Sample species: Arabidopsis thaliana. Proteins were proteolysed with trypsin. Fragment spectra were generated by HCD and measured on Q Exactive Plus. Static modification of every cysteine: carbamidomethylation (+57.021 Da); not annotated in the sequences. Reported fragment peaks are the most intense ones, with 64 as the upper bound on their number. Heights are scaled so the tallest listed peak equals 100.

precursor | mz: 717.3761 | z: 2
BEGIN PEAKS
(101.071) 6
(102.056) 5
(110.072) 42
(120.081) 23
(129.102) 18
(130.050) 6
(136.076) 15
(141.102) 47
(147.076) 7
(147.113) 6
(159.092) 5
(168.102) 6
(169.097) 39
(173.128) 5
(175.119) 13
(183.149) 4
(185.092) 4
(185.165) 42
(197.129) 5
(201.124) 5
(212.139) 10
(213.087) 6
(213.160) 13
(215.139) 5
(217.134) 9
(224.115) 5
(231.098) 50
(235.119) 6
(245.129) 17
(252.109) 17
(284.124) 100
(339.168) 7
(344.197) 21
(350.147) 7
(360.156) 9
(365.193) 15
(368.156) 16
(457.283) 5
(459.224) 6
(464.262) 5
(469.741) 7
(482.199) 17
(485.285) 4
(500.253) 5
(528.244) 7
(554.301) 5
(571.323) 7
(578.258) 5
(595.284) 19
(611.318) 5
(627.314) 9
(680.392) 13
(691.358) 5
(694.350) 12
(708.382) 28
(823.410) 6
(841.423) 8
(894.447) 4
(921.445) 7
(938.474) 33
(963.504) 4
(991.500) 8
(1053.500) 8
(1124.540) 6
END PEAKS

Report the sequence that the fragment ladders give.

The precursor at m/z 717.3761 with charge 2+ has a neutral mass of 1432.738 Da.

Beginning at water plus a proton (19.018), read the y ions from the C-terminus:
y2 231.098: +212.080 = maybe D + P; order not shown
y3 368.156: +137.058 = H
y4 482.199: +114.043 = N
y5 595.284: +113.085 = L/I
y6 694.350: +99.066 = V
y7 841.423: +147.073 = F
y8 938.474: +97.051 = P
y9 1053.500: +115.026 = D
y10 1124.540: +71.040 = A
Whole peptide (MH+) minus the last y ion: 309.20 = an open gap

What the steps support is [gap 309.20]ADPFVLNH[gap 212.080]; they leave the rest open. Mass does not tell L from I, so L stands for either.

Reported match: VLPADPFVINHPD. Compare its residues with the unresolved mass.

VLP accounts for the 309.20 gap (calc. 309.205).
PD accounts for the 212.080 gap (calc. 212.080).
Its calculated mass is 1432.735 Da, and the precursor gives 1432.738.

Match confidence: firm, 99%
Assigned peaks: {"int. PAD": 284.12, "y_2": 231.10, "int. PA-CO": 141.10, "a_2": 185.17, "imm H": 110.07, "int. PA": 169.10, "y_8": 938.47, "int. PFVINH": 708.38, "imm F": 120.08, "int. PFV": 344.20, "y_5": 595.28, "int. NH": 252.11, "int. PF": 245.13, "y_4": 482.20, "y_3": 368.16, "int. INH": 365.19, "b_2": 213.16, "y_6": 694.35, "int. DPF": 360.16, "int. PADPFV": 627.31, "int. PF-CO": 217.13, "y_7": 841.42, "y_9": 1053.50, "y_3-H2O": 350.15, "y_8^2": 469.74, "int. PFVIN": 571.32, "y_6-NH3^2": 339.17, "int. PADPF": 528.24, "y_8-NH3": 921.45, "int. HP": 235.12, "int. DPFV": 459.22, "y_2-H2O": 213.09, "y_7-H2O": 823.41, "y_10": 1124.54, "int. PFVI": 457.28, "int. VINH": 464.26, "int. NH-CO": 224.12, "y_5-NH3": 578.26}